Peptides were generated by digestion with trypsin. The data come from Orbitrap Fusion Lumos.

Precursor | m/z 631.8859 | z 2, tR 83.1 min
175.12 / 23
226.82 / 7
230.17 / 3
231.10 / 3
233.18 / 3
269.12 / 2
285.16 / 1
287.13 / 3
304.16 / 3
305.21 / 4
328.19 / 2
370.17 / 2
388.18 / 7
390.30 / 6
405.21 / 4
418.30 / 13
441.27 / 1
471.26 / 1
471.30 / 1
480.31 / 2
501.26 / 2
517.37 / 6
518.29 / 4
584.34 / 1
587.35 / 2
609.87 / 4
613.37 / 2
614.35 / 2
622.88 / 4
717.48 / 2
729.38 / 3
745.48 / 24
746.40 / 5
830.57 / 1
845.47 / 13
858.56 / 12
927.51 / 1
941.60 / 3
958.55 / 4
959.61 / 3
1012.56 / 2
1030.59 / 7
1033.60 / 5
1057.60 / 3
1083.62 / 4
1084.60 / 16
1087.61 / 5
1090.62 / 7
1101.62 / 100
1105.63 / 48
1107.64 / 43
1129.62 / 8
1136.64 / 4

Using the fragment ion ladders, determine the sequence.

The precursor m/z of 631.8859 at charge 2+ translates to a neutral mass of 1261.757 Da.

y ions read from the C-terminal end; the starting point is water plus a proton (19.018):
y1 175.12: +156.10 = R
y2 304.16: +129.04 = E
y3 405.21: +101.05 = T
y4 518.29: +113.08 = L/I
y6 746.40: +228.11 = perhaps D + L/I, or E + V, or M + P (order unknown)
y7 845.47: +99.07 = V
Gap from the last y ion to MH+: 417.29 = L/I with the terminal +304.21

b series from the N-terminal end, starting value H+ (1.007):
b1 418.30: +417.29 = L/I with the terminal +304.21
b2 517.37: +99.07 = V
b4 745.48: +228.11 = perhaps D + L/I, or E + V, or M + P (order unknown)
b5 858.56: +113.08 = L/I
b6 959.61: +101.05 = T
Mass difference, last b ion to MH+ minus H2O: 285.14 = perhaps E + R, or V + W (order unknown)

Together the steps give (tmtpro)-LV<228.11>LTER, with each open stretch written as its mass. L stands for leucine or isoleucine, which have the same mass.

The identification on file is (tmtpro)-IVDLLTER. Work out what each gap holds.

228.11: DL, 228.111 by calculation
Whole peptide: calculated 1261.757 Da, measured 1261.757.

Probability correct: 99%
Annotated peaks: 745.48 = b4, 175.12 = y1, 845.47 = y7, 418.30 = b1, 858.56 = b5, 388.18 = y3-17, 390.30 = a1, 517.37 = b2, 746.40 = y6, 622.88 = precursor-18^2, 405.21 = y3, 518.29 = y4, 305.21 = tag ion, 304.16 = y2, 959.61 = b6, 941.60 = b6-18, 287.13 = y2-17, 729.38 = y6-17, 613.37 = y5-18, 328.19 = int. VDL, 501.26 = y4-17, 614.35 = y5-17, 717.48 = a4, 830.57 = a5, 441.27 = int. VDLL